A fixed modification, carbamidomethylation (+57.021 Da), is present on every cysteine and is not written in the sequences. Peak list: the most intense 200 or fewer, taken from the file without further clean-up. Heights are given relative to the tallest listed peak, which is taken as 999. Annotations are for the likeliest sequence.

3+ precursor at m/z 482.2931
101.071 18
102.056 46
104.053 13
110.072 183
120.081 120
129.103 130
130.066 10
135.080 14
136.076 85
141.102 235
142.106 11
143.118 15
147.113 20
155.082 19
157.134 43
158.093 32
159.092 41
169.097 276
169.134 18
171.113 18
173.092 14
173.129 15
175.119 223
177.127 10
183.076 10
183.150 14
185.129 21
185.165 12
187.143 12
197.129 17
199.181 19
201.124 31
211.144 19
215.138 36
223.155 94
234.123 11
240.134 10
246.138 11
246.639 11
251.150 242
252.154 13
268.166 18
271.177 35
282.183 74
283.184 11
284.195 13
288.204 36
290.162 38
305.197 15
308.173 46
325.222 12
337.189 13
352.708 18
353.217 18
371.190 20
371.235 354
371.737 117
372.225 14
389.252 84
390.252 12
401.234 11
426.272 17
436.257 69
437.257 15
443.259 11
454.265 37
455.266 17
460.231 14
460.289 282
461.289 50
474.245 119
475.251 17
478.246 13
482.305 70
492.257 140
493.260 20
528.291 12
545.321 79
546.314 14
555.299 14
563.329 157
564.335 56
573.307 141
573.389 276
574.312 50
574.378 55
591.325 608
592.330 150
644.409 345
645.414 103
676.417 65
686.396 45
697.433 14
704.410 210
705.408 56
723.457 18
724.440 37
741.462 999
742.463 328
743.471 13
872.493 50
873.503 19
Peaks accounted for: 175.119 is y1; 288.204 is y2; 389.252 is y3; 460.289 is y4; 644.409 is y6; 741.462 is y7; 371.235 is y7²⁺; 251.150 is b2; 308.173 is b3; 492.257 is b5; 591.325 is b6; 704.410 is b7; 352.708 is b7²⁺; 401.234 is b8²⁺; 872.493 is b9; 158.093 is y1-NH3; 271.177 is y2-NH3; 372.225 is y3-NH3; 443.259 is y4-NH3; 723.457 is y7-H2O; 724.440 is y7-NH3; 290.162 is b3-H2O; 474.245 is b5-H2O; 686.396 is b7-H2O; 223.155 is a2; 563.329 is a6; 676.417 is a7; 141.102 is int(PA-CO); 143.118 is int(LG-CO); 155.082 is int(GP); 157.134 is int(AL-CO); 169.097 is int(PA); 171.113 is int(LG); 173.092 is int(AT); 183.150 is int(LP-CO); 185.129 is int(AL); 187.143 is int(TL-CO); 197.129 is int(TL-H2O); 211.144 is int(LP); 215.138 is int(TL); 268.166 is int(LGP); 282.183 is int(LPA); 353.217 is int(PALA); 454.265 is int(PALAT); 110.072 is imm(H); 142.106 is int(PA-CO) isotope; 252.154 is b2 isotope; 283.184 is int(LPA) isotope; 371.737 is y7²⁺ isotope; 390.252 is y3 isotope; 455.266 is int(PALAT) isotope; 461.289 is y4 isotope; 475.251 is b5-H2O isotope; 493.260 is b5 isotope; 564.335 is a6 isotope; 592.330 is b6 isotope; 645.414 is y6 isotope; 705.408 is b7 isotope; 742.463 is y7 isotope; 743.471 is y7 2nd isotope; 873.503 is b9 isotope
Best hit: HLGPSVLPALATLR
P(correct): 0.99
Modified residues: none | Chemical formula: C66H113N19O17 | Calculated monoisotopic mass: 1443.8562 Da | Backbone bonds with an ion: 11 of 13 | Protein match: Putative cysteine ligase BshC (bshC, Q1CZ49) | Residues: 180-193 | Precursor neutral mass: 1443.857 Da

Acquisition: Species sampled: Myxococcus xanthus DK 1622. Experimental condition: strain: DK1622 derivative. The sample was digested using trypsin. Acquisition was done on Q Exactive.